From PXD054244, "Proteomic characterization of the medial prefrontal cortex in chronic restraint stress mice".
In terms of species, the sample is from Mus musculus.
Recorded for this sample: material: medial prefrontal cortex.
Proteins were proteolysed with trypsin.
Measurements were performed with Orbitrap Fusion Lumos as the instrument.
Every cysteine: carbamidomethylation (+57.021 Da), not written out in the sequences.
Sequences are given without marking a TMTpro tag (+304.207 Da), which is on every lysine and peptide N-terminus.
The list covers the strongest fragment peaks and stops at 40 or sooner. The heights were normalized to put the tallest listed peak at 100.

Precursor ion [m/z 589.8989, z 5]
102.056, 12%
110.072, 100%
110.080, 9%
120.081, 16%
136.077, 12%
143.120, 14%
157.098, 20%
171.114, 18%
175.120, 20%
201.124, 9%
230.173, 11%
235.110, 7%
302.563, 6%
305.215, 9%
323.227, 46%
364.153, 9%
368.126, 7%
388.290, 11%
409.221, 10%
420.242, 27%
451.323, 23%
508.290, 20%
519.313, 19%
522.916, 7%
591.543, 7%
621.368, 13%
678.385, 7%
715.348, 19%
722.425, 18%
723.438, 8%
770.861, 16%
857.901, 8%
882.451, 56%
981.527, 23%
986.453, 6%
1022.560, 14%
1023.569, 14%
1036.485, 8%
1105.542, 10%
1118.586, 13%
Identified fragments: [(110.072, "immonium H"), (882.451, "y7"), (981.527, "y8"), (157.098, "internal GV"), (175.120, "y1"), (508.290, "y4"), (722.425, "y6"), (120.081, "immonium F"), (1118.586, "y9"), (621.368, "y5"), (102.056, "immonium E"), (409.221, "y3"), (305.215, "tag ion"), (235.110, "internal SF")]
Possible identities:
1. LGVEPSHDDCVSVQHVCTIVSFR	0.90
Share of listed intensity explained: 50%
Source protein: Hexokinase-1 (Hk1, P17710)
Residues: 415-437
Organism: Mus musculus
Precursor neutral mass: 2944.458 Da